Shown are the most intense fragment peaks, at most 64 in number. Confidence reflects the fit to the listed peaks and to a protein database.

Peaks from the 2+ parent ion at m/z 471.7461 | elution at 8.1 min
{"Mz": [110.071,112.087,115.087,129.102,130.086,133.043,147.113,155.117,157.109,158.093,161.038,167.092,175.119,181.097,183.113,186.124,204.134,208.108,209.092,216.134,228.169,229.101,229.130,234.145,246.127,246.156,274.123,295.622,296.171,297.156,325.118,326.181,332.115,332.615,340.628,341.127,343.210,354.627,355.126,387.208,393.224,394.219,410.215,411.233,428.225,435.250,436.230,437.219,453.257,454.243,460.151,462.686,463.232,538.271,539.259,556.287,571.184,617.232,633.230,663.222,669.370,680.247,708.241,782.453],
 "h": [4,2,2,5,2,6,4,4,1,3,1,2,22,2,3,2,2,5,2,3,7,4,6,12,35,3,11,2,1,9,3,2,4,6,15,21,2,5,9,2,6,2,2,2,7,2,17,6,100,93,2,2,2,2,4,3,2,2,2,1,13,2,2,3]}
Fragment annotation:
ion	m/z
y1 +K	147.113
y2 +S	234.145
y3 +H(+57.02)	428.225
y4 +Q	556.287
y5 +L	669.370
y6 +L	782.453
b2 +C(+57.02)L	274.123
b3 +L	387.208
y1-H2O	129.102
y1-NH3	130.086
y2-H2O	216.134
y3-H2O	410.215
y4-H2O	538.271
y4-NH3	539.259
y5-H2O^2	326.181
a1	133.043
a2	246.127
precursor-NH3^2	463.232
int LQH(+57.02)	436.230
imm(H)	110.071
Interpretation: C(+57.02)LLQH(+57.02)SK 0.90
Modifications: carbamidomethylation on C1 and carbamidomethylation on H5
Elemental formula: C39H67N13O12S
Theoretical neutral mass: 941.4753 Da
Mass error: +2.5 ppm
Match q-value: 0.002
Residues the ladder does not order: none

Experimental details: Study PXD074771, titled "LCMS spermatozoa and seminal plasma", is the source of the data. The sample is from Equus caballus. Sample conditions: material: seminal plasma. Protein digestion was performed with trypsin. Instrument = Q Exactive HF; fragmentation = HCD.